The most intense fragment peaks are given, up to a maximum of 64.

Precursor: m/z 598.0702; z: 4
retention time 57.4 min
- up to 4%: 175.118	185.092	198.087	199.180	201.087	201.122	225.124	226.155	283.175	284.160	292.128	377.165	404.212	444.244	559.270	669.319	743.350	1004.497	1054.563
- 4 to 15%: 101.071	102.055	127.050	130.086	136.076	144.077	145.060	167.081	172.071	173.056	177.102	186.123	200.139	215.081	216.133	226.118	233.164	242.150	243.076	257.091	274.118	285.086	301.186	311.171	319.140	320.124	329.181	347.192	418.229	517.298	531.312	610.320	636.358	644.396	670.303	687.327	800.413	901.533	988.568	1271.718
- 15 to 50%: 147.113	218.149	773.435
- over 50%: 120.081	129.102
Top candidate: NGFIQSLKDDPSVSKEILAEAK
Conf.: almost certain
Close rivals: n/a
Elemental formula: C105H173N27O36; Calculated mass: 2388.2537 Da; Precursor error: -0.8 ppm; Intensity explained: 69%; Backbone bonds with an ion: 12 of 21; Precursor neutral mass: 2388.252 Da; Stretches of unproven order: N1-G2, I4-D10, P11-V13
Peak annotations: [(129.102, "y1-H2O"), (120.081, "immonium F"), (218.149, "y2"), (147.113, "y1"), (773.435, "y7"), (130.086, "y1-NH3"), (319.140, "b3"), (172.071, "b2"), (144.077, "a2"), (988.568, "y9"), (531.312, "y5"), (329.181, "y3-H2O"), (418.229, "y4"), (216.133, "internal-SK"), (644.396, "y6"), (242.150, "internal-IQ"), (101.071, "immonium Q"), (636.358, "y12 2+"), (301.186, "y8 3+"), (901.533, "y8"), (347.192, "y3"), (1271.718, "y12"), (200.139, "y2-H2O"), (167.081, "internal-PS-H2O"), (102.055, "immonium E"), (284.160, "internal-PSV"), (185.092, "internal-PS"), (201.122, "y2-NH3"), (444.244, "internal-SLKD"), (201.087, "internal-AE")]

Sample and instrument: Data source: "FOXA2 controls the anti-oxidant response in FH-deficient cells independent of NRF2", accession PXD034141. The analysed material came from Mus musculus. Experimental condition: strain: Fh1-/- clone 1 cell line; material: cells; genotype: Fh1 knockout; treatment: normal IgG pull-down; time: 48 hours culture; extract: RIME immunoprecipitation, on-bead tryptic digest. The enzyme used for digestion was trypsin. Instrument: Q Exactive HF, HCD.